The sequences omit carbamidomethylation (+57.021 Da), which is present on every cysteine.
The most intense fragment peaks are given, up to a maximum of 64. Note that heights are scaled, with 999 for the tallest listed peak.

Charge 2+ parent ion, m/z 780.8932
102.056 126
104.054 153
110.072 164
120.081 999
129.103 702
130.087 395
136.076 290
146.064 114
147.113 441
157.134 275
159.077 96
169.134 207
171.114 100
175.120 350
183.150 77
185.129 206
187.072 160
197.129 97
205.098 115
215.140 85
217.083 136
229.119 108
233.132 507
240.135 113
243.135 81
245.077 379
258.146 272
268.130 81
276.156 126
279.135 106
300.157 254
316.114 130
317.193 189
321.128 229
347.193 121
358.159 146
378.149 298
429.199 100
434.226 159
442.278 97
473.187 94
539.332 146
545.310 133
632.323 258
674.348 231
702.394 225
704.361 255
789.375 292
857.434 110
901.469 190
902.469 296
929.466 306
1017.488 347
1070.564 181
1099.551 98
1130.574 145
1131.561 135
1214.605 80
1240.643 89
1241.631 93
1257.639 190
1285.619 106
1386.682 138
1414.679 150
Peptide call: [Acetyl]-MFGLGRPQPTSAEK
Assignment confidence: very strong
Mods: acetylation on the N-terminus; Elemental formula: C68H109N19O21S; Calculated monoisotopic mass: 1559.7766 Da; Mass error: -3.1 ppm; Matched intensity: 47%; Bonds covered: 9 of 13; Source protein: Mitochondrial import inner membrane translocase subunit tim10 (tim10, Q9C0N3); Position in protein: 1-14
Annotation:
102.056 imm E
104.054 imm M
120.081 imm F
129.103 y1-H2O
130.087 y1-NH3
146.064 a1
147.113 y1
258.146 y2-H2O
276.156 y2
321.128 b2
347.193 y3
378.149 b3
434.226 y4
632.323 y6
704.361 b6
857.434 y8
901.469 a8
929.466 b8
1070.564 y10
1214.605 b11
1257.639 a12
1285.619 b12
1386.682 a13
1414.679 b13

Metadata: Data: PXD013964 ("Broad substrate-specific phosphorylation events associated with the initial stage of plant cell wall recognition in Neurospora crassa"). The sample material stems from Neurospora crassa. Experimental condition: strain: FGSC 2489; genotype: wild type; medium: Vogel's salts, pre-grown on 2% sucrose; treatment: cellobiose; dose: 0.5%; time: 2 minute. The digest was prepared with trypsin. Spectrometer: Q Exactive.